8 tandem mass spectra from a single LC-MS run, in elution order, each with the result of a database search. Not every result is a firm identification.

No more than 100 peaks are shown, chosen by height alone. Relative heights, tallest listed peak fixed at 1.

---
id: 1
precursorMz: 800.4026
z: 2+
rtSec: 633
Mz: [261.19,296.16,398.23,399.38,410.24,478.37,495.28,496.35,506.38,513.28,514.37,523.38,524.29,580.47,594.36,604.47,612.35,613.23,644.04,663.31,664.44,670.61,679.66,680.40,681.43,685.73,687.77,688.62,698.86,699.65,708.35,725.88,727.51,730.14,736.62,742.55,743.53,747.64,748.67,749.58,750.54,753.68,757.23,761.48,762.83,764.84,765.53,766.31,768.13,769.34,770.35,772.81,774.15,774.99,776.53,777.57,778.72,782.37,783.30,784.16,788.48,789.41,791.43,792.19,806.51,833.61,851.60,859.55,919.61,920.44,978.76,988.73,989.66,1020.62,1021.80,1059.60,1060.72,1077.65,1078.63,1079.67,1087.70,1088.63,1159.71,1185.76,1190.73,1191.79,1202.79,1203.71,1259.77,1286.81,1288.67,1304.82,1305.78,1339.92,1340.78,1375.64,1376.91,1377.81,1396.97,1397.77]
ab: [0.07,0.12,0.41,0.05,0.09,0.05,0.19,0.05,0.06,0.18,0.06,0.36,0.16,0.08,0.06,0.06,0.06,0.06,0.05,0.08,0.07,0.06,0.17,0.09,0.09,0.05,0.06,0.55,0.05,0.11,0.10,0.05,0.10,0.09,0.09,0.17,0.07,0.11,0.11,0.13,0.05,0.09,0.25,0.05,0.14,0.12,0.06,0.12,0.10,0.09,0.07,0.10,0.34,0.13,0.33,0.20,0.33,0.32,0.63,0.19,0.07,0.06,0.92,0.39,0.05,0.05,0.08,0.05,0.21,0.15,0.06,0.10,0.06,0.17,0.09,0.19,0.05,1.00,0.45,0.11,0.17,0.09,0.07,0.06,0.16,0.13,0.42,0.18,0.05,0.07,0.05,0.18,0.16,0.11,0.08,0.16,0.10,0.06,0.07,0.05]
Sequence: unidentified
Precursor neutral mass: 1598.791 Da

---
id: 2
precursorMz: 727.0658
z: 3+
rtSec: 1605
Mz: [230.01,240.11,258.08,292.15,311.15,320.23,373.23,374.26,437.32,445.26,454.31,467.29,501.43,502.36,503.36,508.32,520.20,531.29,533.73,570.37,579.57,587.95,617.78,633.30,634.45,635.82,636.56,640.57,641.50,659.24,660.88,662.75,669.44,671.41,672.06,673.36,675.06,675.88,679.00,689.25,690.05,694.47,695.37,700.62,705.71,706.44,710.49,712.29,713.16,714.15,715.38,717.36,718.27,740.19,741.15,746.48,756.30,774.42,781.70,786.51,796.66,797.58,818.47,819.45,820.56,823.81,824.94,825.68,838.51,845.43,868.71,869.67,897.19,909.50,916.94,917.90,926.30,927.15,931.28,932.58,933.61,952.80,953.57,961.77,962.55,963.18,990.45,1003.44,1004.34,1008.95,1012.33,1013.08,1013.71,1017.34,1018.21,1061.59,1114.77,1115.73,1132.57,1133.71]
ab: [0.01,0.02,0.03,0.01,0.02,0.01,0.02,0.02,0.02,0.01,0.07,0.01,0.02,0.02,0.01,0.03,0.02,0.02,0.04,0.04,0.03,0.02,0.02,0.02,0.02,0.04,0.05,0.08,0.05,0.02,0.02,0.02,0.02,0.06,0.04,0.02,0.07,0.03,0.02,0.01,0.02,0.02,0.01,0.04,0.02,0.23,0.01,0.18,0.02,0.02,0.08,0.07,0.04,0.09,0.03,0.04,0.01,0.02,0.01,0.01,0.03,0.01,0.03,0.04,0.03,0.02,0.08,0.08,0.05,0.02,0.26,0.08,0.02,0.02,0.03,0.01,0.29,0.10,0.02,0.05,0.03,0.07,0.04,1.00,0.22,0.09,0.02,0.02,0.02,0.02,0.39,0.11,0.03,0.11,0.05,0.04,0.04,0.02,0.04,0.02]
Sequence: [Carbamidomethyl]-VTADSGIHARPATVLVQTASK
Chance of being right: 85%
Theoretical neutral mass: 2178.1757 Da
From protein: Phosphocarrier protein HPr (ptsH, P08877)
Position in protein: 8-28
Protein's organism: Bacillus subtilis
Precursor neutral mass: 2178.176 Da
Assignments: 633.30 y_6, 746.48 y_7, 1114.77 y_11, 671.41 y_13²⁺, 740.19 y_14²⁺, 796.66 y_15²⁺, 824.94 y_16²⁺, 868.71 y_17²⁺, 926.30 y_18²⁺, 961.77 y_19²⁺, 1012.33 y_20²⁺, 258.08 b_2, 531.29 b_5, 838.51 b_8, 717.36 b_14²⁺, 1017.34 b_20²⁺, 311.15 b_3-H2O, 1115.73 y_11 13C

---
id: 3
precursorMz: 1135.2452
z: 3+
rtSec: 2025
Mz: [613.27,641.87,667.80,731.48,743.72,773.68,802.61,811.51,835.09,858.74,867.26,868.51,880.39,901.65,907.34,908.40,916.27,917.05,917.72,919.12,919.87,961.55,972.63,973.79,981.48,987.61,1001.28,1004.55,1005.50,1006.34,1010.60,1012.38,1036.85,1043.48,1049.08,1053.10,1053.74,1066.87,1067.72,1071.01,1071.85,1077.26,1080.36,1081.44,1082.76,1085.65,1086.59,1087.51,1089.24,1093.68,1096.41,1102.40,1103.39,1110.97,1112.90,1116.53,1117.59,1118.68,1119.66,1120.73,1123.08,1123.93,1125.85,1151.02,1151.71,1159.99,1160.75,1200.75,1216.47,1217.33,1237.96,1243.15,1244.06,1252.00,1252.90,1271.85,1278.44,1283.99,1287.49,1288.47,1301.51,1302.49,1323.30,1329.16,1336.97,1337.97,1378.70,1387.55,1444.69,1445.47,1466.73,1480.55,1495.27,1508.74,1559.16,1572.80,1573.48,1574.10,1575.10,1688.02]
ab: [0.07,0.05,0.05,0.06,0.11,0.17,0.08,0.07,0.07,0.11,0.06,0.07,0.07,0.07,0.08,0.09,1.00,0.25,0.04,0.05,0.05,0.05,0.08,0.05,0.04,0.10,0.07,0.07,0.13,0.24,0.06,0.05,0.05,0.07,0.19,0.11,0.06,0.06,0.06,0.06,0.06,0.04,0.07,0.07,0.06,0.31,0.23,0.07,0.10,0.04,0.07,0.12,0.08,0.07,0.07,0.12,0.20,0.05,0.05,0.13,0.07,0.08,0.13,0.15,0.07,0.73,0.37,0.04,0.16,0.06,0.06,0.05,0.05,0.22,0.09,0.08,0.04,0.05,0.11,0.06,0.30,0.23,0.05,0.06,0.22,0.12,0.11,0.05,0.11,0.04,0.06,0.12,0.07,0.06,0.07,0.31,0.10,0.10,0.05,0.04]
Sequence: RAGYTAVISHR[Deamidated]SGETEDSTIADIAVATNAGQIK
Chance of being right: 75%
Precursor neutral mass: 3402.714 Da
Assignments: 731.48 y_7, 802.61 y_8, 972.63 y_10, 1085.65 y_11, 1200.75 y_12, 1688.02 y_17, 916.27 b_17²⁺, 1010.60 b_19²⁺, 1102.40 b_21²⁺, 1159.99 b_22²⁺, 1216.47 b_23²⁺, 1252.00 b_24²⁺, 1301.51 b_25²⁺, 1336.97 b_26²⁺, 1444.69 b_28²⁺, 1480.55 b_29²⁺, 1508.74 b_30²⁺, 1006.34 b_30³⁺, 1049.08 b_31³⁺, 1151.02 b_22-H2O²⁺, 1378.70 b_27-H2O²⁺, 743.72 y_15²⁺ or b_14²⁺, 1572.80 y_16 or b_31²⁺, 973.79 y_10 13C, 1086.59 y_11 13C

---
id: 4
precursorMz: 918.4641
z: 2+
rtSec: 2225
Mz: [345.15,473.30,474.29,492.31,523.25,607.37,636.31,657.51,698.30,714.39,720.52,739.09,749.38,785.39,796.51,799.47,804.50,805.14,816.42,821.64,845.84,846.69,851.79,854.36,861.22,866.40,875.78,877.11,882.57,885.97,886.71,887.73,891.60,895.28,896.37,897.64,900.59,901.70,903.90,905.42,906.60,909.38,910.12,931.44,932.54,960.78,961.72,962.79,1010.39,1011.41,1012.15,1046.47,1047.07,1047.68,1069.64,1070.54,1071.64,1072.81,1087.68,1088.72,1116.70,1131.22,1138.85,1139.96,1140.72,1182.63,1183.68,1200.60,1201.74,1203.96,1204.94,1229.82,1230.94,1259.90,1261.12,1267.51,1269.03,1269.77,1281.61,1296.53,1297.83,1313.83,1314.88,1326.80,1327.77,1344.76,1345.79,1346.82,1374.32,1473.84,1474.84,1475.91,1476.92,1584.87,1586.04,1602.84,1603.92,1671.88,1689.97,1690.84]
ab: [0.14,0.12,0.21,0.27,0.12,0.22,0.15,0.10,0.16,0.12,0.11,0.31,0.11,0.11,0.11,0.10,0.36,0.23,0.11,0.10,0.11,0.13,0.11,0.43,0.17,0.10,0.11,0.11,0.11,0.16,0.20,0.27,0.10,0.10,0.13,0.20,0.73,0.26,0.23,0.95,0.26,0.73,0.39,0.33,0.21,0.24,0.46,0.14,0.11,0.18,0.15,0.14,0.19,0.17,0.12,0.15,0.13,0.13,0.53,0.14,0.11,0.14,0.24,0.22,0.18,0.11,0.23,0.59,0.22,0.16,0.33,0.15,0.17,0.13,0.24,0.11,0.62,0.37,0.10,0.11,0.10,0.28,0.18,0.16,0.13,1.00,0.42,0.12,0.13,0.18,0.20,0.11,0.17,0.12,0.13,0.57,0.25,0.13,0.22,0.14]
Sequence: EVMYIIRPNIDEESK
Chance of being right: 99%
Theoretical neutral mass: 1834.9135 Da
From protein: Small ribosomal subunit protein bS6 (rpsF, P21468)
Position in protein: 5-19
Protein's organism: Bacillus subtilis
Precursor neutral mass: 1834.914 Da
Assignments: 492.31 y_4, 607.37 y_5, 720.52 y_6, 931.44 y_8, 1087.68 y_9, 1200.60 y_10, 1313.83 y_11, 657.51 y_11²⁺, 1476.92 y_12, 739.09 y_12²⁺, 804.50 y_13²⁺, 854.36 y_14²⁺, 523.25 b_4, 636.31 b_5, 749.38 b_6, 905.42 b_7, 1116.70 b_9, 1229.82 b_10, 1344.76 b_11, 1473.84 b_12, 1602.84 b_13, 474.29 y_4-H2O, 816.42 y_7-H2O, 1070.54 y_9-NH3, 1182.63 y_10-H2O, 1183.68 y_10-NH3, 1326.80 b_11-H2O, 1584.87 b_13-H2O, 1671.88 b_14-H2O, 1689.97 b_14 or y_14-NH3, 909.38 precursor-H2O²⁺, 906.60 b_7 13C, 932.54 y_8 13C, 1088.72 y_9 13C, 1201.74 y_10 13C, 1314.88 y_11 13C, 1327.77 b_11-H2O 13C, 1345.79 b_11 13C, 1474.84 b_12 13C, 1603.92 b_13 13C

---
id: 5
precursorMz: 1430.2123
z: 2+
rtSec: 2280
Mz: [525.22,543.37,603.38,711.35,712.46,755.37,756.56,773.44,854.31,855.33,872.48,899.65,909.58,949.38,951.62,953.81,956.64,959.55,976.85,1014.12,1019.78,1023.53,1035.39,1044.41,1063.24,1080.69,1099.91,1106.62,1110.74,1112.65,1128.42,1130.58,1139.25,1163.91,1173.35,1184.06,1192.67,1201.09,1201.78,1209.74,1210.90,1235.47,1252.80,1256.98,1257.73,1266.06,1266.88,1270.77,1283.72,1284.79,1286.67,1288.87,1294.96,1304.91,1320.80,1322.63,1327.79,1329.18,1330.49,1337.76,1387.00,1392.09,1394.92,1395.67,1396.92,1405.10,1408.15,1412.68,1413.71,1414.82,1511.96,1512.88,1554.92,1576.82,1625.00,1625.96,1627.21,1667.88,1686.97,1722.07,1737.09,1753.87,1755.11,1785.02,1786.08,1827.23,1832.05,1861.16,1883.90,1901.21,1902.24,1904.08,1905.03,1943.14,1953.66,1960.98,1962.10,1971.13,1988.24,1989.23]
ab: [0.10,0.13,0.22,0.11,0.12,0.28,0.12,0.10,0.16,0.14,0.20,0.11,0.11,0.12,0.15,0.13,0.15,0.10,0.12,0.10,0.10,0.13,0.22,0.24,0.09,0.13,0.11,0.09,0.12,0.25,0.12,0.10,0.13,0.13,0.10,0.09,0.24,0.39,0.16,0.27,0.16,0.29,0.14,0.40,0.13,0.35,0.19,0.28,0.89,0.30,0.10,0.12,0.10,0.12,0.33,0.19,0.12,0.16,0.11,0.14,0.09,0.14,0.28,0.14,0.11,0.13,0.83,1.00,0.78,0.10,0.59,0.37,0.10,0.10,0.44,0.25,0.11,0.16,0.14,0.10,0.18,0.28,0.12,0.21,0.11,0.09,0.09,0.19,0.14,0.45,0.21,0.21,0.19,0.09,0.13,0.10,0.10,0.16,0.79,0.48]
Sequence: no reliable match
Precursor neutral mass: 2858.410 Da

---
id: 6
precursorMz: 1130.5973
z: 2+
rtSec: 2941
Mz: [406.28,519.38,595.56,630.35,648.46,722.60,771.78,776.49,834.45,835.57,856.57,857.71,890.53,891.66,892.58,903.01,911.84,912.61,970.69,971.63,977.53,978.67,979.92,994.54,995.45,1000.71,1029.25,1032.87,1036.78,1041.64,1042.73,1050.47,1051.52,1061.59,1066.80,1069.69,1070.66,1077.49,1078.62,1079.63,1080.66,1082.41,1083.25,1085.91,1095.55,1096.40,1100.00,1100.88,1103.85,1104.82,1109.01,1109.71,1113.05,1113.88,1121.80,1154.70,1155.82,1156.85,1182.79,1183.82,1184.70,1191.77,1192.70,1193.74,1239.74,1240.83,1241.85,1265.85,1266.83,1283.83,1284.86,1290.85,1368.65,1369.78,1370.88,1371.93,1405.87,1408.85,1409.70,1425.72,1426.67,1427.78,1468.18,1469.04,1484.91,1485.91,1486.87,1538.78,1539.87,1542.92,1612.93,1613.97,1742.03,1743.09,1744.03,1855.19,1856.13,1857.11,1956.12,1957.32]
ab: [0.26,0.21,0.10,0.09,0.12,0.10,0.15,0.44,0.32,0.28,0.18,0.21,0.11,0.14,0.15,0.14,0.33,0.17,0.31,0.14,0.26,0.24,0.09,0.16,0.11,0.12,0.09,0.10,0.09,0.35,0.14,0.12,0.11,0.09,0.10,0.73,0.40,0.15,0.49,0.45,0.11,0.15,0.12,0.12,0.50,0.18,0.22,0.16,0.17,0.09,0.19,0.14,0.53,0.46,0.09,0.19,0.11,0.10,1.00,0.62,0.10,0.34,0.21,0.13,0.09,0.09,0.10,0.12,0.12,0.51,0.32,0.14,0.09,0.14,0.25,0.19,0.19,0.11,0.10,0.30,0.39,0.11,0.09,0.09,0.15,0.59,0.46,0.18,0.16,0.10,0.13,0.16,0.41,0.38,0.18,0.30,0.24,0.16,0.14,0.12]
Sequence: [Delta:H(2)C(2)]-AVIERFNNVLTSNGAEITGTK
Chance of being right: 80%
Precursor neutral mass: 2259.180 Da
Assignments: 406.28 y_4, 519.38 y_5, 648.46 y_6, 776.49 y_8, 890.53 y_9, 977.53 y_10, 1078.62 y_11, 1191.77 y_12, 1290.85 y_13, 911.84 y_17²⁺, 1032.87 y_19²⁺, 1082.41 y_20²⁺, 595.56 b_5, 856.57 b_7, 970.69 b_8, 1069.69 b_9, 1182.79 b_10, 1283.83 b_11, 1370.88 b_12, 1484.91 b_13, 1612.93 b_15, 1742.03 b_16, 1855.19 b_17, 1956.12 b_18, 1061.59 y_11-NH3, 1265.85 b_11-H2O, 1266.83 b_11-NH3, 1121.80 precursor-H2O²⁺, 971.63 b_8 13C, 1070.66 b_9 13C, 1183.82 b_10 13C, 1192.70 y_12 13C, 1284.86 b_11 13C, 1371.93 b_12 13C, 1613.97 b_15 13C, 1743.09 b_16 13C, 1856.13 b_17 13C, 1957.32 b_18 13C

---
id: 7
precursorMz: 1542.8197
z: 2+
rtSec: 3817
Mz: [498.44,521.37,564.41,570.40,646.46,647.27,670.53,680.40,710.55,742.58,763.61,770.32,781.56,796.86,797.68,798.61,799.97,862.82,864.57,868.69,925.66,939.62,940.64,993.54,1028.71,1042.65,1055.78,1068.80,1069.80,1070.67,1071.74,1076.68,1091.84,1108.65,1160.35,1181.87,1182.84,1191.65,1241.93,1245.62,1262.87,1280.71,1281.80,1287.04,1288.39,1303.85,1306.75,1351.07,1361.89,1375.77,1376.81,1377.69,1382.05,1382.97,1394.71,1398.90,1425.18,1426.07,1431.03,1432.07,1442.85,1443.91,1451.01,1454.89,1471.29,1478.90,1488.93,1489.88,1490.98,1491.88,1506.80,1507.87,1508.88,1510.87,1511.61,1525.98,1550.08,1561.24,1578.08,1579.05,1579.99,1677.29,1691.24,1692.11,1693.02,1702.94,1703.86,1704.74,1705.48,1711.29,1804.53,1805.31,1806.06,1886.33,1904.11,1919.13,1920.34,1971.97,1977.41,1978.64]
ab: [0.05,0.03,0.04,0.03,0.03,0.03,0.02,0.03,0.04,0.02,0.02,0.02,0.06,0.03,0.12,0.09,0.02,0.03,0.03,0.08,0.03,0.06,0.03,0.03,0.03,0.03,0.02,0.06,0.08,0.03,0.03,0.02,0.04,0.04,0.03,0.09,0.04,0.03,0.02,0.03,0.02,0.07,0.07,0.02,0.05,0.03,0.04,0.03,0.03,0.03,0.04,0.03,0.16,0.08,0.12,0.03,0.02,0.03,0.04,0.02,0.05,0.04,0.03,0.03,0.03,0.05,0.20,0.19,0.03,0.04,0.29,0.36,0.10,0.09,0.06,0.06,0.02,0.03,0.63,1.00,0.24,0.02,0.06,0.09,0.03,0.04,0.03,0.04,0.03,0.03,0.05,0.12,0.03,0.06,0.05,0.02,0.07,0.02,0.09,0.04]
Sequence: IGM[Oxidation]TQ[Deamidated]VFAEN[Deamidated]GDLIPVTVIEAAPNVVLQK
Chance of being right: 50%
Runners-up: IGM[Oxidation]TQVFAEN[Deamidated]GDLIPVTVIEAAPNVVLQK via the M+1 peak (30%)
Precursor neutral mass: 3083.625 Da
Assignments, assuming the first: 797.68 y_7, 868.69 y_8, 939.62 y_9, 1068.80 y_10, 1181.87 y_11, 1382.05 y_13, 1578.08 y_15, 1691.24 y_16, 1919.13 y_18, 1281.80 b_12, 1394.71 b_13, 1507.87 b_14, 1805.31 b_17, 1904.11 b_18, 1262.87 y_12-H2O, 1376.81 b_13-H2O, 940.64 y_9 13C, 1182.84 y_11 13C, 1382.97 y_13 13C, 1508.88 b_14 13C

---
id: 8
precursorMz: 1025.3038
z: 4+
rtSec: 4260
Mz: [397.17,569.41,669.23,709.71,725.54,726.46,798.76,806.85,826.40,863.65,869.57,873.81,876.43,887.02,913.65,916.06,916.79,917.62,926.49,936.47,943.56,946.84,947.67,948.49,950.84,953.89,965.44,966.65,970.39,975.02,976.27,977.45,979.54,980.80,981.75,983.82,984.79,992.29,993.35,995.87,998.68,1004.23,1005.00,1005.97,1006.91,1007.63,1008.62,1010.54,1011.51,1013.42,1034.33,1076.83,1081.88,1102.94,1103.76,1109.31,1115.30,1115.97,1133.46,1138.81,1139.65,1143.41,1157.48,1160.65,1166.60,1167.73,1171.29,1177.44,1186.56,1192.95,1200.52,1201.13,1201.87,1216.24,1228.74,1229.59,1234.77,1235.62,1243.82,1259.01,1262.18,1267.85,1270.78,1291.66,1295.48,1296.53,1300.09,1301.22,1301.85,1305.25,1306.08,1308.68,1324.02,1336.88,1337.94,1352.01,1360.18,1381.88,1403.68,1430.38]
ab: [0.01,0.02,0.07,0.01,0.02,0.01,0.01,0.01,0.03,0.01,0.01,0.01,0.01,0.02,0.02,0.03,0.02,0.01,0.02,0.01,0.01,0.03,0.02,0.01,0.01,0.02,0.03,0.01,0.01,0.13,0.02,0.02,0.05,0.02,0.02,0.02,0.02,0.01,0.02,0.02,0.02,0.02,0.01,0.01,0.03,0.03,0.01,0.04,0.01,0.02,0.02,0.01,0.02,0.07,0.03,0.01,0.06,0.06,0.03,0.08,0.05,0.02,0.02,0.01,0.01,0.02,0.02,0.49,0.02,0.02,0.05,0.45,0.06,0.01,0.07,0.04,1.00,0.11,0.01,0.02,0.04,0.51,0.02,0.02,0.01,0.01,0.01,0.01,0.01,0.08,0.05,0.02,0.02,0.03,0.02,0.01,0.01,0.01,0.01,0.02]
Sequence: ALIVTADANEAVALSARNIPGVTVVEAN[Deamidated]GINVLDVVNHEK via the M+1 peak
Chance of being right: 75%
Precursor neutral mass: 4097.186 Da (M+1 peak)
Assignments: 826.40 y_15²⁺, 887.02 y_25³⁺, 916.06 y_26³⁺, 1138.81 y_33³⁺, 1177.44 y_34³⁺, 1234.77 y_36³⁺, 1305.25 y_38³⁺, 569.41 b_6

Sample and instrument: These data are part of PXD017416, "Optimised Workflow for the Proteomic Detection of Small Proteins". The sample was taken from Bacillus subtilis subsp. subtilis str. 168. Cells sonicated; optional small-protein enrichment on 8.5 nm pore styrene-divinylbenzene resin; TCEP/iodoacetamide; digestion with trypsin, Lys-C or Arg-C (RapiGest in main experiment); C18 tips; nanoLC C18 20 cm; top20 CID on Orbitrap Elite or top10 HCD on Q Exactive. The sample: strain: 168 trp+; material: cells (intracellular proteins); extract: Lys-C digest; method: LTQ Orbitrap Elite, CID. The proteins underwent trypsin digestion. Fragmentation mode: CID. The fragment scans are low resolution (about ±0.5 m/z).